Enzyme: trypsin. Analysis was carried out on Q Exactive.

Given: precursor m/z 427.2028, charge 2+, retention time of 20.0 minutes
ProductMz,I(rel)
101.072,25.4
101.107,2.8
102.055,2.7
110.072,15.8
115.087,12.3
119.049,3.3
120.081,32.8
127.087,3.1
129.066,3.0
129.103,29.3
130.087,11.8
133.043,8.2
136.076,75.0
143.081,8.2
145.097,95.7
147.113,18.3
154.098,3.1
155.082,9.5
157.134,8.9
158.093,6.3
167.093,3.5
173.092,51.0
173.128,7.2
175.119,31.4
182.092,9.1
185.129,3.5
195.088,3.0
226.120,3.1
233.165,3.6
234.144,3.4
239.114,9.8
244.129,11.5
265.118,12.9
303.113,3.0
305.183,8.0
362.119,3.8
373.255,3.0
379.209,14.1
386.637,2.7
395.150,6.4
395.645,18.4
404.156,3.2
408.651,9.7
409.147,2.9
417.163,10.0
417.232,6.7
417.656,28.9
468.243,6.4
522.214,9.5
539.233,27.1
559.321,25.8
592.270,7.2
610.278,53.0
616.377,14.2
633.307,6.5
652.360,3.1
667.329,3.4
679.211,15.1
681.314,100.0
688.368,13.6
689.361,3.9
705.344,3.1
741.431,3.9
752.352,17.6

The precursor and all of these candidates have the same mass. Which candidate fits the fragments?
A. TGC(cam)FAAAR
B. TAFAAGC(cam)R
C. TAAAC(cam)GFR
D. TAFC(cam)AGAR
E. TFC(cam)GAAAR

Option C, TAAAC(cam)GFR. Looking at matched b and y ions, we get 2 for A, 4 for B, 7 for C, 4 for D and 3 for E.

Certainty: confident, 99%
Fragment assignments: {"175.119": "y1", "379.209": "y3", "610.278": "y5", "681.314": "y6", "752.352": "y7", "173.092": "b2", "244.129": "b3", "158.093": "y1-17", "522.214": "y4-17", "155.082": "b2-18", "226.120": "b3-18", "145.097": "a2", "115.087": "internal AA-28", "143.081": "internal AA", "303.113": "internal AAC(cam)", "120.081": "F immonium", "133.043": "C(cam) immonium"}